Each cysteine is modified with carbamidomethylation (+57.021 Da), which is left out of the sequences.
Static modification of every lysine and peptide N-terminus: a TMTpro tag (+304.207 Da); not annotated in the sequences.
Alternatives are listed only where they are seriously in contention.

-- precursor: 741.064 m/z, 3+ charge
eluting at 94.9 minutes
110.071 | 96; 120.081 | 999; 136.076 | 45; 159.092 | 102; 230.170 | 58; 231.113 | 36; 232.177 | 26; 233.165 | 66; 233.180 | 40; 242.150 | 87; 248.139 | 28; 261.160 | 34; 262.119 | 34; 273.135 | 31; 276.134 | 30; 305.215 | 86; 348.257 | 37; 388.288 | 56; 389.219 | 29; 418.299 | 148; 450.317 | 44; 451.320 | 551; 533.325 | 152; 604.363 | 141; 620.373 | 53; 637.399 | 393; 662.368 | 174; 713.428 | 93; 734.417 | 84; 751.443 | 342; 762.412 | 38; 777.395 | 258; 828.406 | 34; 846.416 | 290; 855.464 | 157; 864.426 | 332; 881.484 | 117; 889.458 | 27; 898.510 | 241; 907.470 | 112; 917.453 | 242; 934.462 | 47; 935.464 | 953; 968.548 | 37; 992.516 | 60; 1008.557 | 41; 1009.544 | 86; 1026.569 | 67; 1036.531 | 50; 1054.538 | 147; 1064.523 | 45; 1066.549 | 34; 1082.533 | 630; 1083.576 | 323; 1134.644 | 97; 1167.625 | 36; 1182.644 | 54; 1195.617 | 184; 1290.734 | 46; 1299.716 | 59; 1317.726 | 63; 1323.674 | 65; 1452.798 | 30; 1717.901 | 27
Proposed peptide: LDEN(deam)SAFLQFNWK
Estimated probability: 0.99
PTMs: deamidation on N4 | Formula: C91[13C]14H155N19[15N]4O29 | Calculated monoisotopic mass: 2220.1712 Da | Share of listed intensity explained: 79% | Backbone bonds with an ion: 12 of 12 | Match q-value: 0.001 | Observed mass: 2220.170 Da | Stretches of unproven order: none
Marked peaks:
451.320 y1
637.399 y2
751.443 y3
898.510 y4
1026.569 y5
418.299 b1
533.325 b2
662.368 b3
777.395 b4
864.426 b5
935.464 b6
1082.533 b7
1195.617 b8
1323.674 b9
620.373 y2-NH3
734.417 y3-NH3
881.484 y4-NH3
1009.544 y5-NH3
846.416 b5-H2O
917.453 b6-H2O
1064.523 b7-H2O
907.470 a6
1054.538 a7
1167.625 a8
233.165 FL-CO internal
242.150 LQ internal
248.139 QF-CO internal
261.160 FL internal
262.119 FN internal
276.134 QF internal
389.219 FLQ internal
120.081 immonium F
159.092 immonium W
305.215 whole tag

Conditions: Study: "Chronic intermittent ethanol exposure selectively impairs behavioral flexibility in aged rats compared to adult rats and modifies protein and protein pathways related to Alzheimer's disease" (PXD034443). Taxonomy: Rattus norvegicus. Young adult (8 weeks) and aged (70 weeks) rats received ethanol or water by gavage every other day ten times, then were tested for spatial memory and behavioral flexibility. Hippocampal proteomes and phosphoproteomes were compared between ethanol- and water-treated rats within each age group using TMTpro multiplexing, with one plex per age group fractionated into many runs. Conditions of this sample: material: hippocampus; time: aged (70 weeks old at start); tmt mix: ethanol gavage and water gavage rats; fraction: 7. Digested with trypsin. The data come from Q Exactive HF.